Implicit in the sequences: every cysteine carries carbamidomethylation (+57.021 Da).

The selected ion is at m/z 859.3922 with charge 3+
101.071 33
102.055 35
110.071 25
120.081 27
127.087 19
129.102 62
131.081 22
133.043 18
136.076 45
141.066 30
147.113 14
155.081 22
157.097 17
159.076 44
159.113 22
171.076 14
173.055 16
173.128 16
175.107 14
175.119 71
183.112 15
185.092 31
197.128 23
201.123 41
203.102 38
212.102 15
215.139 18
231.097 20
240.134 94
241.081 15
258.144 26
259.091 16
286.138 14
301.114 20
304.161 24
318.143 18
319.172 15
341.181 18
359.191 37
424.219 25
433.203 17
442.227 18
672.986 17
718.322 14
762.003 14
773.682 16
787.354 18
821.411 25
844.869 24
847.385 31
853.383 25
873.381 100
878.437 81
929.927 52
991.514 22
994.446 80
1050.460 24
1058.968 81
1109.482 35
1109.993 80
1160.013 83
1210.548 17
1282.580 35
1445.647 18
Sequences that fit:
* ASVTTEELGDQYCMLGPYKEER 99%
Mods: only the fixed ones | Precursor mass error: -0.9 ppm | Matched intensity: 82% | Cleavages seen: 17 of 21 | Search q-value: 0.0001 | Protein: Glycogen [starch] synthase (Bm7873, A0A4E9ETN5) | Neutral mass: 2575.155 Da | Residues whose order the peaks leave open: A1-S2, C13-M14, P17-K19
What each peak is:
175.12	y(1)
304.16	y(2)
433.20	y(3)
821.41	y(6)
878.44	y(7)
991.51	y(8)
1282.58	y(10)
1445.65	y(11)
787.35	y(12)²⁺
844.87	y(13)²⁺
873.38	y(14)²⁺
929.93	y(15)²⁺
994.45	y(16)²⁺
1058.97	y(17)²⁺
1109.48	y(18)²⁺
1160.01	y(19)²⁺
773.68	y(19)³⁺
159.08	b(2)
258.14	b(3)
359.19	b(4)
718.32	b(7)
1050.46	y(17)-NH3²⁺
141.07	b(2)-H2O
240.13	b(3)-H2O
341.18	b(4)-H2O
442.23	b(5)-H2O
131.08	a(2)
853.38	precursor-H2O³⁺
127.09	internal GP-CO
155.08	internal GP
173.06	internal GD
173.13	internal VT-CO
175.11	internal TT-CO
183.11	internal VT-H2O
185.09	internal TT-H2O
201.12	internal VT
203.10	internal TT
231.10	internal TE
241.08	internal EE-H2O
259.09	internal EE
286.14	internal LGD
301.11	internal GDQ
318.14	internal GPY
101.07	Q immonium
102.06	E immonium
133.04	C(cam) immonium
136.08	Y immonium
1109.99	y(18)²⁺+i

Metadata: Taxon: Brugia malayi. Peptides were produced with trypsin as the protease. What were the spectra measured on? Q Exactive.